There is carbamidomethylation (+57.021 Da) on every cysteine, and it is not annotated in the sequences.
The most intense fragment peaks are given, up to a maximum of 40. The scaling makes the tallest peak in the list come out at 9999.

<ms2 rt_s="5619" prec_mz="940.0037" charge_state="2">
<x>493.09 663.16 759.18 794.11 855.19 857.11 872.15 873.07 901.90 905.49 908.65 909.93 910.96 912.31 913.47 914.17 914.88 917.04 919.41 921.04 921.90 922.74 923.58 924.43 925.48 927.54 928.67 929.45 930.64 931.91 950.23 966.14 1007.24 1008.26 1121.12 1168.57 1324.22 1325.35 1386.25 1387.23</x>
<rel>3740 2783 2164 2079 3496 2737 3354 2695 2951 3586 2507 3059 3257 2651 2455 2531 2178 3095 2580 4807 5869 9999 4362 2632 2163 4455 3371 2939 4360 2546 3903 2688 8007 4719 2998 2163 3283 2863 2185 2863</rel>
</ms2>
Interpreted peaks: 1007.24 = y10+; 1008.26 = y10+ isotope; 930.64 = precursor-H2O++; 950.23 = y9+; 493.09 = y4+; 855.19 = b8-NH3+; 872.15 = b8+; 663.16 = y6+; 912.31 = b9-NH3+; 759.18 = b7+
Possible sequences:
- DNVLLGFLGGTEGLFAQK: fairly high
PTMs: none; Share of listed intensity explained: 29%; Backbone bonds with an ion: 5 of 17; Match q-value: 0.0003; Measured neutral mass: 1877.993 Da

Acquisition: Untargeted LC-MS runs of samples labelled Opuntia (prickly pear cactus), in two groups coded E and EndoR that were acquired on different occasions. Digest: trypsin. Tandem mass spectra were obtained by CID. Expect fragment mass errors of up to 0.5 m/z.